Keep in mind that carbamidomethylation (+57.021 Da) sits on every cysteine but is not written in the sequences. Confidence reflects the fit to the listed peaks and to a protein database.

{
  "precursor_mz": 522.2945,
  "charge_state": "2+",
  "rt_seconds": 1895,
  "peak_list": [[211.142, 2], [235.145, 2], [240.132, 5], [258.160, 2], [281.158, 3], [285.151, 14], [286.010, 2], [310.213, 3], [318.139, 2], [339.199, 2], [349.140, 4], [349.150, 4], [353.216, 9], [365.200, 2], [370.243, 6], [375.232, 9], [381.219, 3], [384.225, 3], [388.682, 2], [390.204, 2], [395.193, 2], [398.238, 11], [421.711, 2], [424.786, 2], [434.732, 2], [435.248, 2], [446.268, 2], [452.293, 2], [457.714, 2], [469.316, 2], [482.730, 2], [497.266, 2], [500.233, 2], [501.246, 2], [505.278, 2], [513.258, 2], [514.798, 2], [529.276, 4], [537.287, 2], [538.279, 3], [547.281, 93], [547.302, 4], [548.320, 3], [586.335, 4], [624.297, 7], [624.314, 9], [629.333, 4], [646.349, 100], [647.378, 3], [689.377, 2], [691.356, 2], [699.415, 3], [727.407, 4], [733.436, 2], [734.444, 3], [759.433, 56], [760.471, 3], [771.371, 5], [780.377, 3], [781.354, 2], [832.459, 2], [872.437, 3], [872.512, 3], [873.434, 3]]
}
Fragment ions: y3 +ISR (375.232), y5 +GD (547.281), y6 +V (646.349), y7 +L (759.433), y8 +L (872.512), b3 +GNL (285.151), b4 +L (398.238), y5-H2O (529.276), a4 (370.243)
Leading candidate: GNLLVGDISR
Reliability: 0.99
Other possibilities: none in contention
Modifications: none
Elemental formula: C44H78N14O15
Calculated monoisotopic mass: 1042.5771 Da
Precursor error: -2.5 ppm
Share of listed intensity explained: 65%
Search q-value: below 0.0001
Protein: Vitamin B12 receptor (CCNA_01826, A0A0H3C7I0)
Residues: 134-143
Taxon: Caulobacter vibrioides
Precursor neutral mass: 1042.574 Da
Order taken from the database: G1-N2, G6-D7, I8-R10

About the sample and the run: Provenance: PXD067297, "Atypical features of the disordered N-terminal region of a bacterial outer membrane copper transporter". The material is from Caulobacter vibrioides NA1000. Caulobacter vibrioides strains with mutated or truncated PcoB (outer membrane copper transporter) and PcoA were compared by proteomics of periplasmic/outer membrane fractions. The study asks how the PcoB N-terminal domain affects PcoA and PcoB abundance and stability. Experimental condition: strain: NA1000; medium: PYE. Protease: trypsin. Measured on timsTOF Pro.